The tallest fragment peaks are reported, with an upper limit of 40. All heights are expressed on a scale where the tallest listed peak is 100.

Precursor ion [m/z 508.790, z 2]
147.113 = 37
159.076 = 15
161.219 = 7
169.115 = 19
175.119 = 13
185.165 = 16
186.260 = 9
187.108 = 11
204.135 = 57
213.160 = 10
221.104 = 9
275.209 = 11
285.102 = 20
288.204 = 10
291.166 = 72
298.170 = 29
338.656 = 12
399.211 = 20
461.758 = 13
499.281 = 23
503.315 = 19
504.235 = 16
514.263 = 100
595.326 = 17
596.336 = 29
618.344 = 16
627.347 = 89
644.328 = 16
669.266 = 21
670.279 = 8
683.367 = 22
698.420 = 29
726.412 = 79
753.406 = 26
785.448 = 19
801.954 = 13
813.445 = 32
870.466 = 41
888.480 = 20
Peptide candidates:
- IREDIVSGK 99%
Mods: none | Formula: C43H77N13O15 | Calculated monoisotopic mass: 1015.5662 Da | Cleavages seen: 6 of 8 | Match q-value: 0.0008 | Species: Arabidopsis thaliana | Specificity: one end was not made by the enzyme
Fragment assignments:
147.113 = 37 y1
159.076 = 15 ?
161.219 = 7 ?
169.115 = 19 ?
175.119 = 13 ?
185.165 = 16 internal-IV-CO
186.260 = 9 ?
187.108 = 11 y2-NH3
204.135 = 57 y2
213.160 = 10 internal-IV
221.104 = 9 ?
275.209 = 11 ?
285.102 = 20 ?
288.204 = 10 ?
291.166 = 72 y3
298.170 = 29 ?
338.656 = 12 ?
399.211 = 20 ?
461.758 = 13 ?
499.281 = 23 ?
503.315 = 19 y5
504.235 = 16 ?
514.263 = 100 b4
595.326 = 17 ?
596.336 = 29 ?
618.344 = 16 y6
627.347 = 89 b5
644.328 = 16 ?
669.266 = 21 ?
670.279 = 8 ?
683.367 = 22 ?
698.420 = 29 a6
726.412 = 79 b6
753.406 = 26 ?
785.448 = 19 a7
801.954 = 13 ?
813.445 = 32 b7
870.466 = 41 b8
888.480 = 20 ?

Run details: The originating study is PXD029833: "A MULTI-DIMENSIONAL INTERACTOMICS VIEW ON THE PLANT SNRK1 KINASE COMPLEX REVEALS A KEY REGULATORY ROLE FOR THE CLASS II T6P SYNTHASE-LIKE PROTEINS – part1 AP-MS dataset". This sample is of Arabidopsis thaliana origin. Proteolytic enzyme: trypsin.